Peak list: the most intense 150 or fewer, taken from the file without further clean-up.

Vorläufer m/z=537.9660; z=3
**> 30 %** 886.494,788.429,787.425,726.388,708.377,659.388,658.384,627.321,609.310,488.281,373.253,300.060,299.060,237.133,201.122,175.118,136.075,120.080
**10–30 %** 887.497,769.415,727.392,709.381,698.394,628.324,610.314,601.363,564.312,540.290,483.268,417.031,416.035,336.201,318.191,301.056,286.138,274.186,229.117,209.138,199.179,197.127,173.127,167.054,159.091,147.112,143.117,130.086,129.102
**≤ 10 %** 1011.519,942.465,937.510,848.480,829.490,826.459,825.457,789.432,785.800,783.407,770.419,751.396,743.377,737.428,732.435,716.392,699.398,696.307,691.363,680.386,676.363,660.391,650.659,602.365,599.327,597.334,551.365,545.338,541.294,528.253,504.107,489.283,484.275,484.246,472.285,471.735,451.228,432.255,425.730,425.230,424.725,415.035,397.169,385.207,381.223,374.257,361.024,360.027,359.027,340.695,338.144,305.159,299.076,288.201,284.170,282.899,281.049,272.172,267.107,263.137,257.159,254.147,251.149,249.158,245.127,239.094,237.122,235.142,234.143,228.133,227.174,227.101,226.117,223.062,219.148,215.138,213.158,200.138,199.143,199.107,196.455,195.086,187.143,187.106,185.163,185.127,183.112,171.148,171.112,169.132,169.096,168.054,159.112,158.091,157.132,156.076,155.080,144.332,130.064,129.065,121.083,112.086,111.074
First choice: HVVFGSVVEGLDVVR (confidence 99%)
Modified residues: none | Elemental formula: C73H118N20O21 | Calculated monoisotopic mass: 1610.8780 Da | Error: -1.2 ppm | Species: Sparus aurata | Residues the ladder does not order: H1-V2
Ions assigned: Imm-R-NH3 (112.086) | Imm-F (120.080) | Imm-F isotope (121.083) | internal GL-CO (143.117) | y1-NH3 (158.091) | internal SV-CO (159.112) | internal SV-H2O (169.096) | internal GL (171.112) | internal VV-CO (171.148) | y1 (175.118) | internal SV (187.106) | internal VV (199.143) | internal VE-CO (201.122) | a2 (209.138) | internal VE (229.117) | b2 (237.133) | y2-NH3 (257.159) | y2 (274.186) | internal VEG (286.138) | b6-H2O++ (305.159) | b3-H2O (318.191) | b3 (336.201) | y3 (373.253) | y3 isotope (374.257) | y7-H2O++ (385.207) | b4 (483.268) | b4 isotope (484.275) | y4 (488.281) | y4 isotope (489.283) | b5 (540.290) | b5 isotope (541.294) | a6 (599.327) | y5 (601.363) | y5 isotope (602.365) | b6-H2O (609.310) | b6-H2O isotope (610.314) | b6 (627.321) | b6 isotope (628.324) | y6 (658.384) | y6 isotope (659.388) | y6 2nd isotope (660.391) | a7 (698.394) | a7 isotope (699.398) | b7-H2O (708.377) | b7-H2O isotope (709.381) | b7 (726.388) | b7 isotope (727.392) | y7-H2O (769.415) | y7-H2O isotope (770.419) | y7 (787.425) | y7 isotope (788.429) | y7 2nd isotope (789.432) | b8 (825.457) | b8 isotope (826.459) | y8 (886.494) | y8 isotope (887.497) | b10 (1011.519)

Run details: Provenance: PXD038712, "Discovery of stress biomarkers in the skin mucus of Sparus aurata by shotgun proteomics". Biological source: Sparus aurata. Sample details: material: skin mucus; treatment: hypoxia. Digestion enzyme: trypsin. Recorded on Q Exactive.